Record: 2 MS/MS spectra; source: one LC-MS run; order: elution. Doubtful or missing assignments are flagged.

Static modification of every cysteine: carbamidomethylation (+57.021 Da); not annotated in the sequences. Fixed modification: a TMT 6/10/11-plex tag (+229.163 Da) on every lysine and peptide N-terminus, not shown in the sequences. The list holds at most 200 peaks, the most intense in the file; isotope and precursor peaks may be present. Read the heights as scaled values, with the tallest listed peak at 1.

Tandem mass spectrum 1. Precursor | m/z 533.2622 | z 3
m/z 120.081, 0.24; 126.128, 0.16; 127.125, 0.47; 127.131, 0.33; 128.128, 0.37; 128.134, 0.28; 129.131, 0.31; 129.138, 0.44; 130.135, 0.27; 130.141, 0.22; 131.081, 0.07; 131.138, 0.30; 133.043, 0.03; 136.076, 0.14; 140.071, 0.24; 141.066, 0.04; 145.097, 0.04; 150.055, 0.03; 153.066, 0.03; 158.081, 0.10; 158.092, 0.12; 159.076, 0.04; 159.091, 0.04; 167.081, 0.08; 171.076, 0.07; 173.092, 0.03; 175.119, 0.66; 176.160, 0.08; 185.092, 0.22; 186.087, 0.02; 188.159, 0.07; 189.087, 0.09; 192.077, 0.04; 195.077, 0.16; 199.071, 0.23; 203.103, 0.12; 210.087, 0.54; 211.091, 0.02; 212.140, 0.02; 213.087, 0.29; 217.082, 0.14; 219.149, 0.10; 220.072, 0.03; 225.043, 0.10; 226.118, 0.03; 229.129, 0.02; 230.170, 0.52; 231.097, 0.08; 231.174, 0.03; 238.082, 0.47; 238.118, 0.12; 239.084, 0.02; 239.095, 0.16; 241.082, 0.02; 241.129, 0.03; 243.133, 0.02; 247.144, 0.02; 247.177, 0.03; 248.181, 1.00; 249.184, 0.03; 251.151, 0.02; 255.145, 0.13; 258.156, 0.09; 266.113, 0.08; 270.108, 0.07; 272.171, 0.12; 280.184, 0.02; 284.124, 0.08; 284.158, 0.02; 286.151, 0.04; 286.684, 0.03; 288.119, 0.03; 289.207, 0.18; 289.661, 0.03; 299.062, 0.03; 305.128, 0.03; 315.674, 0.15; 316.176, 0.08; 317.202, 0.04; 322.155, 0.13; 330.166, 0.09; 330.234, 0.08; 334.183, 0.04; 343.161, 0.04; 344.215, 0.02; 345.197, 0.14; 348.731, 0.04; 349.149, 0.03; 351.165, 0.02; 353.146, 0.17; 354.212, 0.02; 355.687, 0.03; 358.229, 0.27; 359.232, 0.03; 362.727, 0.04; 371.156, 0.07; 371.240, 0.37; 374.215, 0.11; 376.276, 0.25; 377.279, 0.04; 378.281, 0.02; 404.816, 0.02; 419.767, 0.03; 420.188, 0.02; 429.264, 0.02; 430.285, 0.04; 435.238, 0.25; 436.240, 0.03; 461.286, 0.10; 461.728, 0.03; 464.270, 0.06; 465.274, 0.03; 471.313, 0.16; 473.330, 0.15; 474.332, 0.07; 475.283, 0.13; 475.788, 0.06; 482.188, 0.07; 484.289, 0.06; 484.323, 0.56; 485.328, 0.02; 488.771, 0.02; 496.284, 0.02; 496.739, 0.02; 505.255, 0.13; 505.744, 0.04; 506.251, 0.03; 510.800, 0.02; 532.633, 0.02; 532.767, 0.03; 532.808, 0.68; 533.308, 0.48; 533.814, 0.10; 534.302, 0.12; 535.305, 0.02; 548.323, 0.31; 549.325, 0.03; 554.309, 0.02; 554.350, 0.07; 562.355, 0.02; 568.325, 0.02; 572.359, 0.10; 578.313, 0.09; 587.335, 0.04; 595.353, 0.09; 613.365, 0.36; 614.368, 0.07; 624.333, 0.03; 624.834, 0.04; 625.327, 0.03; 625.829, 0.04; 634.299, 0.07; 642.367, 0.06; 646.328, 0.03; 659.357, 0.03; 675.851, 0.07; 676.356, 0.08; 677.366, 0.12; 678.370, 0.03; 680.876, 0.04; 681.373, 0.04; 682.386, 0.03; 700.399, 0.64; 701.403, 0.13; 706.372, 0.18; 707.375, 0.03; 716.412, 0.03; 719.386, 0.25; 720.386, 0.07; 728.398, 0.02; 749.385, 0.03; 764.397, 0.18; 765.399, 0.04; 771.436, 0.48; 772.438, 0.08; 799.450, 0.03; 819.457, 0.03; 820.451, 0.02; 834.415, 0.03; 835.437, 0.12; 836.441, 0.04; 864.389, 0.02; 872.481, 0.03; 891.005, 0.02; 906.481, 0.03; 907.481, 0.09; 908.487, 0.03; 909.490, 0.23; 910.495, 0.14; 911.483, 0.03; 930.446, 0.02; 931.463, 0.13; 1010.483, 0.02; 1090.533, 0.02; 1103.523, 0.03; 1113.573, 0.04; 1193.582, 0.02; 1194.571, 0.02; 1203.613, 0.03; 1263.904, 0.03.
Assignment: QLTCTEEMAQR picked at isotope +2
Conf.: 80%
Observed mass: 1596.765 Da (M+2 peak)
Marked peaks: 175.119 y1+, 230.170 cleaved tag, 127.125 reporter ion, 129.138 reporter ion, 128.128 reporter ion, 127.131 reporter ion, 129.131 reporter ion, 131.138 reporter ion, 128.134 reporter ion, 358.229 b1+, 130.135 reporter ion, 130.141 reporter ion, 126.128 reporter ion, 471.313 b2+, 505.255 y4+, 158.092 y1-NH3+, 374.215 y3+, 572.359 b3+, 330.234 a1+, 634.299 y5+, 554.350 b3-H2O+, 286.151 y2-NH3+, 231.174 cleaved tag isotope, 359.232 b1+ isotope, 133.043 Imm-C(cam), 864.389 y7+

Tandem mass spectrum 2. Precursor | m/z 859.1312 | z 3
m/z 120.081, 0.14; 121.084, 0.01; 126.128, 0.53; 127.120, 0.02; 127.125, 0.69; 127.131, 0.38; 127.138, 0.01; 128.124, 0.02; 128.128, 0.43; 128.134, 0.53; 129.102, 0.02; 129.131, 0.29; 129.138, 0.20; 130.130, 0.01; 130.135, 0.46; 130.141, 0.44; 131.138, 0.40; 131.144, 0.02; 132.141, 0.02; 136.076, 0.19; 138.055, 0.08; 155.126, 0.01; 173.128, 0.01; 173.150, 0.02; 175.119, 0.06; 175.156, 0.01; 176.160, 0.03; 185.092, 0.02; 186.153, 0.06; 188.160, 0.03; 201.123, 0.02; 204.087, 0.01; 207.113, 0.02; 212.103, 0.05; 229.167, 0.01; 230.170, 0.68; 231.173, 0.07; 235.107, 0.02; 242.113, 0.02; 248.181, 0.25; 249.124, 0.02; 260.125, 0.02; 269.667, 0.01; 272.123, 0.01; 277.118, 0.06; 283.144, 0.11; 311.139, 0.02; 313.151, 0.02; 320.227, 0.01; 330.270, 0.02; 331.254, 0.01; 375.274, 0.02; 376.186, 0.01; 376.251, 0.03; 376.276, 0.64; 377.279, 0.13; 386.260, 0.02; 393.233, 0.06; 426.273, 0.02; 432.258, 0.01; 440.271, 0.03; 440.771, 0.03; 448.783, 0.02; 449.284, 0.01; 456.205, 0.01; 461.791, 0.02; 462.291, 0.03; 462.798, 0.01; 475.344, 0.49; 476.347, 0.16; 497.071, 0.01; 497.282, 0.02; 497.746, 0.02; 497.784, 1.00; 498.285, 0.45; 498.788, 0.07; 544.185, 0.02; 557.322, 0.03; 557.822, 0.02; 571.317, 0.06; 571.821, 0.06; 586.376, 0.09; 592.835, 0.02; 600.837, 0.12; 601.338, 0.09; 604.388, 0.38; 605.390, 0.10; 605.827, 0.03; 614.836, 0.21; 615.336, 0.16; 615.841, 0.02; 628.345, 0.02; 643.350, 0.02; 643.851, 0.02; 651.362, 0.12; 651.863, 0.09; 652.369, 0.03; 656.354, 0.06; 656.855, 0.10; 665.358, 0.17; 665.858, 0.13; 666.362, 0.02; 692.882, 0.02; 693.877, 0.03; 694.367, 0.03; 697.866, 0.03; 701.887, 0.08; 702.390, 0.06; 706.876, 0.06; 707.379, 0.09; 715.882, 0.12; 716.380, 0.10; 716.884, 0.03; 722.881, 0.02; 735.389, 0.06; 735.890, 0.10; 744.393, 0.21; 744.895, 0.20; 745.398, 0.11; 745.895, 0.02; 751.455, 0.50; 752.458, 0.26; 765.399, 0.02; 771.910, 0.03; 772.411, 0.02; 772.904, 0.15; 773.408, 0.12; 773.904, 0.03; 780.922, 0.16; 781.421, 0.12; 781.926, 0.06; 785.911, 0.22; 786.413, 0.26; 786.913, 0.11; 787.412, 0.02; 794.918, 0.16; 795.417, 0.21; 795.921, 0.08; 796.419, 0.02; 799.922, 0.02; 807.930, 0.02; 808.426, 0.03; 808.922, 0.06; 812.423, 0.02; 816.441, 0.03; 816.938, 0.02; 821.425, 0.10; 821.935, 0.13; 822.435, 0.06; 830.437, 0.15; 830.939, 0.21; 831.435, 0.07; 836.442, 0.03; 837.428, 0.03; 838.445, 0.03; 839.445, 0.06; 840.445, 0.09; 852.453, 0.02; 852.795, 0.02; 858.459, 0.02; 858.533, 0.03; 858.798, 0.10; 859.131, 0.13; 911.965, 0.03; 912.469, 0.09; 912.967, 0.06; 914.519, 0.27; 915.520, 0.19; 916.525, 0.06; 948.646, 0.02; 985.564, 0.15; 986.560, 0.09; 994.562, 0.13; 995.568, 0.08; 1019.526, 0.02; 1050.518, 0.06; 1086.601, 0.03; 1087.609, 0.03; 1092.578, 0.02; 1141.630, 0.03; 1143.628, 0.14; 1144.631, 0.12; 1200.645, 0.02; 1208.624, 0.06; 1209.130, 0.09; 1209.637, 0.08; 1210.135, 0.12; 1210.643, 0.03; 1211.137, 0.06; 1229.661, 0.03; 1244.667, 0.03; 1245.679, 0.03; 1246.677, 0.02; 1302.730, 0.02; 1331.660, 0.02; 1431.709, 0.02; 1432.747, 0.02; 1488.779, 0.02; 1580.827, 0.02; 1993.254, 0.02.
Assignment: YKEDFSTTGTAYFEVK picked at isotope +2
Conf.: 99%
Modified residues: only the fixed ones
Observed mass: 2574.372 Da (M+2 peak)
Marked peaks: 497.784 b4++, 127.125 reporter ion, 230.170 cleaved tag, 376.276 y1+, 128.134 reporter ion, 126.128 reporter ion, 751.455 y4+, 475.344 y2+, 130.135 reporter ion, 498.285 b4++ isotope, 130.141 reporter ion, 128.128 reporter ion, 131.138 reporter ion, 604.388 y3+, 127.131 reporter ion, 129.131 reporter ion, 914.519 y5+, 752.458 y4+ isotope, 786.413 b10-H2O++ isotope, 785.911 b10-H2O++, 744.393 b9++, 795.417 b10++ isotope, 830.939 b11++ isotope, 614.836 b6++, 129.138 reporter ion, 744.895 b9++ isotope, 915.520 y5+ isotope, 136.076 Imm-Y, 665.358 b7++, 794.918 b10++, 615.336 b6++ isotope, 476.347 y2+ isotope, 830.437 b11++, 985.564 y6+, 1143.628 y8+, 120.081 Imm-F, 994.562 b4+, 859.131 precursor+++ 2nd isotope, 377.279 y1+ isotope, 665.858 b7++ isotope, 1144.631 y8+ isotope, 715.882 b8++, 786.913 b10-H2O++ 2nd isotope, 283.144 internal YF-CO, 745.398 b9++ 2nd isotope, 656.855 b7-H2O++ isotope, 716.380 b8++ isotope, 858.798 precursor+++ isotope, 821.425 b11-H2O++, 605.390 y3+ isotope, 735.890 b9-H2O++ isotope, 912.469 b12++ isotope, 586.376 y3-H2O+, 986.560 y6+ isotope, 707.379 b8-H2O++ isotope, 795.921 b10++ 2nd isotope, 995.568 b4+ isotope, 831.435 b11++ 2nd isotope, 231.173 cleaved tag isotope, 498.788 b4++ 2nd isotope, 277.118 internal FE, 393.233 b1+, 912.967 b12++ 2nd isotope, 571.821 b5++ isotope, 706.876 b8-H2O++, 571.317 b5++, 916.525 y5+ 2nd isotope, 735.389 b9-H2O++, 656.354 b7-H2O++, 1244.667 y9+, 605.827 b6-H2O++, 716.884 b8++ 2nd isotope, 440.771 b3++ isotope, 1141.630 b5+, 440.271 b3++, 1245.679 y9+ isotope, 1086.601 y7+, 1087.609 y7+ isotope, 911.965 b12++, 235.107 internal FS, 852.453 precursor-H2O+++, 131.144 reporter ion, 858.459 precursor+++, 311.139 internal YF, 787.412 b10-H2O++ 3rd isotope, 1432.747 y11+, 796.419 b10++ 3rd isotope, 852.795 precursor-H2O+++ isotope, 260.125 internal TTG, 249.124 internal FE-CO, 1246.677 y9+ 2nd isotope, 615.841 b6++ 2nd isotope, 666.362 b7++ 2nd isotope, 207.113 internal FS-CO, 242.113 internal TTG-H2O, 128.124 reporter ion, 745.895 b9++ 3rd isotope, 127.120 reporter ion, 132.141 reporter ion isotope, 130.130 reporter ion, 376.186 internal FEV, 121.084 Imm-F isotope, 127.138 reporter ion

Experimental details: Organism: Homo sapiens. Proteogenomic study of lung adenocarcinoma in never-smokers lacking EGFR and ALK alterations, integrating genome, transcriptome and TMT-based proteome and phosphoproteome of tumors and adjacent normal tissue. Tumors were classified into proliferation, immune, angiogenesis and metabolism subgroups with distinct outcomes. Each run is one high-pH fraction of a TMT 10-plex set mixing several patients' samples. Protease used: trypsin. Instrument used: Q Exactive. Fragmentation used: HCD.